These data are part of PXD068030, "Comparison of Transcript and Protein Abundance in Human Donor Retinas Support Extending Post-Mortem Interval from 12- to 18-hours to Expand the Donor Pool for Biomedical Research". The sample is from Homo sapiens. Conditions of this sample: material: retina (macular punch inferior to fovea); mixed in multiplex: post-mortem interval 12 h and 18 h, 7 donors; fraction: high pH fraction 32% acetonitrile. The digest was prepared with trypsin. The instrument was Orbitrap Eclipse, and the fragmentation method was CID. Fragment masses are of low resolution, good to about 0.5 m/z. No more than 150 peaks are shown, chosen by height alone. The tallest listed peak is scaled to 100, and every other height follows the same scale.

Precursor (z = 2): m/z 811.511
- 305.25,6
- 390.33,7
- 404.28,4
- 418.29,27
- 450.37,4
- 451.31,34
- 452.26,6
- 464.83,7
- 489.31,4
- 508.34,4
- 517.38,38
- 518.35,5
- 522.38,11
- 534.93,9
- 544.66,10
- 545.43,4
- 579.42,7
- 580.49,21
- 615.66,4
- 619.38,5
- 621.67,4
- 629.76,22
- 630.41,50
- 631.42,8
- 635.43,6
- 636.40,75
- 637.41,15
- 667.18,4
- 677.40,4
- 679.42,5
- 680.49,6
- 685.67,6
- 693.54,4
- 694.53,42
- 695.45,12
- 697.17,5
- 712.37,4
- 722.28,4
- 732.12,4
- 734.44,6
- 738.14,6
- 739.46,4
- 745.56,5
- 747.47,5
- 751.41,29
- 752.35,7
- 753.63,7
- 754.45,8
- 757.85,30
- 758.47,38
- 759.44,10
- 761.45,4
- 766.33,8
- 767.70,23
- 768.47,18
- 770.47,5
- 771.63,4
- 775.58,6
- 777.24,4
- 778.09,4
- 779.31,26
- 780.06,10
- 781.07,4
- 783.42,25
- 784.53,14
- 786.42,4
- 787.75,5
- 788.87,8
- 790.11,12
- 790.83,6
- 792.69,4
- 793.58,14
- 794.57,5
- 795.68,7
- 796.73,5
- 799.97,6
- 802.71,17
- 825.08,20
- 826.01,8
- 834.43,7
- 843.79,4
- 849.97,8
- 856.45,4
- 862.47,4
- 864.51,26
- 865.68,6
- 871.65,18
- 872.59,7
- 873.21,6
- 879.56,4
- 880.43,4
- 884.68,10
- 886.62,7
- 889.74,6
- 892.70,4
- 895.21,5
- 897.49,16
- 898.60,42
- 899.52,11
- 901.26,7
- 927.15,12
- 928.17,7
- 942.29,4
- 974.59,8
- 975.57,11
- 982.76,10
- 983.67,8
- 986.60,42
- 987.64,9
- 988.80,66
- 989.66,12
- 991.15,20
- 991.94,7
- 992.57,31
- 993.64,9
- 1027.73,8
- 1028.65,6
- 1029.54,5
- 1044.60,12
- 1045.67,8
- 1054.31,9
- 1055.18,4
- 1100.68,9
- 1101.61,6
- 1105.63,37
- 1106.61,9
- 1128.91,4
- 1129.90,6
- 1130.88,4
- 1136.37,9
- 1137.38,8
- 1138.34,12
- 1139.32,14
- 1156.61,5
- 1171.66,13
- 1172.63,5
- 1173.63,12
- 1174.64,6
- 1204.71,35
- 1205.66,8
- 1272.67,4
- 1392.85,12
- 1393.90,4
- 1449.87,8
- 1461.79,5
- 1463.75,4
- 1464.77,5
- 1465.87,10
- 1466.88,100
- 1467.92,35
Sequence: [+304.2071]-LVLQIDNAK[+304.2071] [high]
Chemical formula: C61[13C]14H130N14[15N]4O20 | Monoisotopic mass: 1621.0060 Da | Intensity explained: 37% | Bond coverage: 8 of 8 | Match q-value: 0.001 | Protein match: Keratin, type I cuticular Ha6 (KRT36, O76013) | Location: 164-172 | Order taken from the database: none
Assigned peaks: y3 at 636.40, b3 at 630.41, b6 at 986.60, b2 at 517.38, b4 at 758.47, y7 at 1105.63, y8 at 1204.71, y1 at 451.31, y6 at 992.57, y4 at 751.41, b1 at 418.29, y5 at 864.51, b5 at 871.65, precursor-H2O++ at 802.71, y3 isotope at 637.41, b8 at 1171.66, y6-NH3 at 975.57, y2 at 522.38, b4 isotope at 759.44, y7 isotope at 1106.61, b7 at 1100.68, y6 isotope at 993.64, b6 isotope at 987.64, b3 isotope at 631.42, y8 isotope at 1205.66, y6-H2O at 974.59, y4 isotope at 752.35, b5 isotope at 872.59, a1 at 390.33, y5 isotope at 865.68, b7 isotope at 1101.61, y4-NH3 at 734.44, y1 isotope at 452.26, b8 isotope at 1172.63, b2 isotope at 518.35, y3-NH3 at 619.38, a2 at 489.31